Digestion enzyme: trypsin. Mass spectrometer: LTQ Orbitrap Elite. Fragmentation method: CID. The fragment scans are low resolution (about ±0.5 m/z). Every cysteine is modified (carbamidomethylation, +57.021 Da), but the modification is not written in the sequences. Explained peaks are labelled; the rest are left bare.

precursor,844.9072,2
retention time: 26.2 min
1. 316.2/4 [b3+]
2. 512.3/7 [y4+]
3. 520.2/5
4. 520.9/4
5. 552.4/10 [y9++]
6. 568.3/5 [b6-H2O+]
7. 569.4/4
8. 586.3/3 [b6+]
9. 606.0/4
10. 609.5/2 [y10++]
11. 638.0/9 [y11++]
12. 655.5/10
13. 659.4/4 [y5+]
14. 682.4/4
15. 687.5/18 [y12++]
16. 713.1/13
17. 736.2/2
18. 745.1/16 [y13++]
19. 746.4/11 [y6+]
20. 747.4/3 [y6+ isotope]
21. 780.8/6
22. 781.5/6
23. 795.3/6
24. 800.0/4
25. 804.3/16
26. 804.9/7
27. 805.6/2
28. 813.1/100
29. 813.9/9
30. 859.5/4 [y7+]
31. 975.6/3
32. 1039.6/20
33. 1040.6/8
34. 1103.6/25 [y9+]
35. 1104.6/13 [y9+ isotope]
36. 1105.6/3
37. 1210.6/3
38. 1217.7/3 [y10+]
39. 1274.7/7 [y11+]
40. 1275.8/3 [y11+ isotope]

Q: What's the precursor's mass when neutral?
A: Evaluating 2 × (m/z − 1.00728) gives 1687.800 Da.

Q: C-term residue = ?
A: R, arginine.

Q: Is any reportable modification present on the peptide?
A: Yes. To be listed: oxidation on M8 and oxidation on M11.

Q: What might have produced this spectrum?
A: TVDVGNPM(+15.99)LSM(+15.99)HSIR - confident

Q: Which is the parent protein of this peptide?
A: M18 family aminopeptidase (MXAN_2382, Q1D9S1, Myxococcus xanthus), residues 415 to 429.

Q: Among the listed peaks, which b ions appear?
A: b3 and b6.

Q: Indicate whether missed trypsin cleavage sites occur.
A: Missed cleavages: none.